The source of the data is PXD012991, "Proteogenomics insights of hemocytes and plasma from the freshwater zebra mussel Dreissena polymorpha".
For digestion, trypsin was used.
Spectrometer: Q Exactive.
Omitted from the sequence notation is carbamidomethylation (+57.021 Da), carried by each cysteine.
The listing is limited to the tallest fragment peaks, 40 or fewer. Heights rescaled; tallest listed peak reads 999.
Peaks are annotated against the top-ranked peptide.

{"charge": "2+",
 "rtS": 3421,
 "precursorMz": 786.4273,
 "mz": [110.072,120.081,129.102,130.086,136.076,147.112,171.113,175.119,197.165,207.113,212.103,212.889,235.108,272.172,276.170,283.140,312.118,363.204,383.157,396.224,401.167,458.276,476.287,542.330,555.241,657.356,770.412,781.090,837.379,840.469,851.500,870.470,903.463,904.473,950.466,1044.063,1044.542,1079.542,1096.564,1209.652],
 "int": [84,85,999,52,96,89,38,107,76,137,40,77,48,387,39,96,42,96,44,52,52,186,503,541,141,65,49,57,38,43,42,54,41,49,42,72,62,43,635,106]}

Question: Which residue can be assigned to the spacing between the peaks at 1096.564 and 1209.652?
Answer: With a residue mass of 113.084, leucine or isoleucine (L/I) matches the gap of 113.088.

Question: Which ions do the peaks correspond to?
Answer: 147.112 y1 +K, 542.330 y5, 657.356 y6 +D, 870.470 y8 +NV, 1096.564 y10 +PE, 1209.652 y11 +L, 235.108 b2 +SF, 363.204 b3 +K, 476.287 b4 +L, 129.102 y1-H2O, 130.086 y1-NH3, 1079.542 y10-NH3, 458.276 b4-H2O, 207.113 a2, 212.103 internal PN, 276.170 internal FK, 283.140 internal PNA, 396.224 internal PNAL, 555.241 internal PENVD, 120.081 imm. F

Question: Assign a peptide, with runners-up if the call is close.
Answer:
- SFKLPENVDPNALK: 99%